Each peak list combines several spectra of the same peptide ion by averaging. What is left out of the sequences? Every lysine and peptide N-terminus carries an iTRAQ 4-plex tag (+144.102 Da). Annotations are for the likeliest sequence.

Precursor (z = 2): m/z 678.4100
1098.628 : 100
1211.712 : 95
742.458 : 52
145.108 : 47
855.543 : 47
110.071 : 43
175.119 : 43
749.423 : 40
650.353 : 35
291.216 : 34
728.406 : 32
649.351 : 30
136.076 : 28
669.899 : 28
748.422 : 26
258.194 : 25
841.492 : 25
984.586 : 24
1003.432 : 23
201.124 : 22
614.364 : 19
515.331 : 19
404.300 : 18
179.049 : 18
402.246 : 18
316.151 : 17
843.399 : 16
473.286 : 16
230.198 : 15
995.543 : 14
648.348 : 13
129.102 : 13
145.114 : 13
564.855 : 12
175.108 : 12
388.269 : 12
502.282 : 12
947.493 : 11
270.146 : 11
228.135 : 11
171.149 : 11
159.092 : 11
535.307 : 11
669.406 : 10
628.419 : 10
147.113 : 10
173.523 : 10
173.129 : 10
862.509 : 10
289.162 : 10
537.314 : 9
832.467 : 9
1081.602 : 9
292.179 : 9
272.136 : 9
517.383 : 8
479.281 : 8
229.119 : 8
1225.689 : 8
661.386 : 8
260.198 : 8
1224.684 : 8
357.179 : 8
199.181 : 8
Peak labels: 175.119 = y1; 289.162 = y2; 402.246 = y3; 515.331 = y4; 628.419 = y5; 742.458 = y6; 855.543 = y7; 984.586 = y8; 1098.628 = y9; 258.194 = b1; 614.364 = b4; 728.406 = b5; 841.492 = b6; 272.136 = y2-NH3; 1081.602 = y9-NH3; 230.198 = a1; 473.286 = a3; 669.406 = prec-H2O 2+; 669.899 = prec-NH3 2+; 357.179 = int(NEI); 145.108 = tag ion
Candidates, best first:
- LNEINILLNR: firm, 99%
Elemental formula: C57[13C]3H106N17[15N]O17
Explained intensity: 43%
Backbone bonds with an ion: 9 of 9
Protein match: Phosphatidylinositol 4-phosphate 5-kinase (PIP5K, Q8I239)
Residues: 1282-1291
Species: Plasmodium falciparum
Residues whose order the peaks leave open: none

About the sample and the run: Derived from Plasmodium falciparum. The spectra were recorded with HCD fragmentation.